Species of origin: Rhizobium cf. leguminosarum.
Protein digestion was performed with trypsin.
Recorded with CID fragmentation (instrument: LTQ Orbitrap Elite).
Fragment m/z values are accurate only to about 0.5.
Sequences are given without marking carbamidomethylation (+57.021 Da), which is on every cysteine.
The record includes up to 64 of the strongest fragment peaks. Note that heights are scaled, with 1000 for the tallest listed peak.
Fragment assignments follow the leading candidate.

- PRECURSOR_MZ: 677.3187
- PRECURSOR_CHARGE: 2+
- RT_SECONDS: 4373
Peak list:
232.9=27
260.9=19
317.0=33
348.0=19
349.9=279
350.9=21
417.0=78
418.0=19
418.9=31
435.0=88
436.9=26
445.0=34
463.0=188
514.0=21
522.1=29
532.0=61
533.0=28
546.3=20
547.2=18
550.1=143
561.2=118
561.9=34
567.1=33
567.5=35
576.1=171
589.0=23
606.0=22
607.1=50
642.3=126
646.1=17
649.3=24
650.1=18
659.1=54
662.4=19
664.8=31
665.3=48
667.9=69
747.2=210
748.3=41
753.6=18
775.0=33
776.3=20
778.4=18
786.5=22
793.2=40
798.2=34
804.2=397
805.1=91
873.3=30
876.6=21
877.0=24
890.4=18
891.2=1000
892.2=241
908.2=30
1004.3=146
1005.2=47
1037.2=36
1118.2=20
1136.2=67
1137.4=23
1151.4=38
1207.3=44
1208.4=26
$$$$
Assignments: 317.0 -> y3, 349.9 -> b3, 350.9 -> b3 M+1, 435.0 -> a4, 445.0 -> b4-H2O, 463.0 -> b4, 522.1 -> a5, 532.0 -> b5-H2O, 550.1 -> b5, 561.2 -> y5, 576.1 -> y10 2+, 589.0 -> b6-H2O, 607.1 -> b6, 747.2 -> y6, 748.3 -> y6 M+1, 793.2 -> b7, 804.2 -> y7, 805.1 -> y7 M+1, 873.3 -> y8-H2O, 891.2 -> y8, 892.2 -> y8 M+1, 908.2 -> b8, 1004.3 -> y9, 1005.2 -> y9 M+1, 1037.2 -> b9, 1136.2 -> b10, 1137.4 -> b10 M+1, 1151.4 -> y10, 1207.3 -> b11, 1208.4 -> b11 M+1
Interpretation: SDFISGWDEVAK (confident)
Modified residues: none
Formula: C61H88N14O21
Mass error: -1.5 ppm
Bonds covered: 10 of 11
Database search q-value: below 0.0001